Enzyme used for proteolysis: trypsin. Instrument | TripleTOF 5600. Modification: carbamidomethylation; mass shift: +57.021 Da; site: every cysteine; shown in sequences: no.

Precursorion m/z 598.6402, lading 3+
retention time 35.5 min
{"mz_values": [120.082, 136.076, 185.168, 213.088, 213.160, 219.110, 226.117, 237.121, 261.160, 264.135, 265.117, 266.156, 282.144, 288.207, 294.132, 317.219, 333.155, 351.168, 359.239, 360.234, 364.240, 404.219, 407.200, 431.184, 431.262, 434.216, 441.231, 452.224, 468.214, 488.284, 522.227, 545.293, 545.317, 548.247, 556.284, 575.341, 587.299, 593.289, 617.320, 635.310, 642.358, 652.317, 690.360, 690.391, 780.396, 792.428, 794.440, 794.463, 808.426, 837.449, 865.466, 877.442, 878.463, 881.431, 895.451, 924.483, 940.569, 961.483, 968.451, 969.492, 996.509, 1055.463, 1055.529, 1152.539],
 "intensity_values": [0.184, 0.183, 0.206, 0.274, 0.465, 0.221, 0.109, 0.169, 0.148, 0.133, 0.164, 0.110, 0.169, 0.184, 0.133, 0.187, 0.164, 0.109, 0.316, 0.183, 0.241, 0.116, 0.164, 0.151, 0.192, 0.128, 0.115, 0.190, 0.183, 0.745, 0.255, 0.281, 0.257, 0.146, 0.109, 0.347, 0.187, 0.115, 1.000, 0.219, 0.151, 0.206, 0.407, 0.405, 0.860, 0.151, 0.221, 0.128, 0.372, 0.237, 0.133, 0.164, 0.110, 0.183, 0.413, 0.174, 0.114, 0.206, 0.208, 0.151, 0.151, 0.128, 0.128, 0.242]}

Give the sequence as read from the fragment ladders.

Precursor m/z 598.6402 at 3+ works out to 1792.899 Da neutral mass.

We read the y series from the C-terminus, starting from water plus a proton (19.018):
y2 288.207: +269.189 = a mass that would fit L/I + R
y3 359.239: +71.032 = A
y4 488.284: +129.045 = E
y5 617.320: +129.036 = E
y6 780.396: +163.076 = Y
y7 881.431: +101.035 = T
y8 968.451: +87.020 = S
y10 1152.539: +184.088 = a mass that would fit P + S
From the final y ion to the full peptide (MH+): 641.37 = unidentified residues

Series: b; read from: N-terminus; start: a proton (1.007):
b2 213.160: +212.153 = a mass that would fit L/I + V
b3 360.234: +147.074 = F
b4 431.262: +71.028 = A
b5 545.317: +114.055 = N
b6 642.358: +97.041 = P

These steps get as far as {212.153}FANP{184.088}STYEEA{269.189}, leaving the gaps open.

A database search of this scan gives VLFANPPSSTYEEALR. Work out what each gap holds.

212.153 = VL (calculated 212.152)
184.088 = PS (calculated 184.085)
269.189 = LR (calculated 269.185)
Calculated mass 1792.900 Da; observed 1792.899 Da.

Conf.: firm, 99%
Peak labels: y2+ +LR at 288.207 | y3+ +A at 359.239 | y4+ +E at 488.284 | y5+ +E at 617.320 | y6+ +Y at 780.396 | y7+ +T at 881.431 | y8+ +S at 968.451 | y10+ +PS at 1152.539 | b2+ +VL at 213.160 | b3+ +F at 360.234 | b4+ +A at 431.262 | b5+ +N at 545.317 | b6+ +P at 642.358 | b8-H2O+ at 808.426 | b9-H2O+ at 895.451 | b10-H2O+ at 996.509 | a2+ at 185.168 | int(FA) at 219.110 | int(TY-CO) at 237.121 | int(LF) at 261.160 | int(PPS-H2O) at 264.135 | int(TY) at 265.117 | int(PPS) at 282.144 | int(FAN) at 333.155 | Imm-F at 120.082 | Imm-Y at 136.076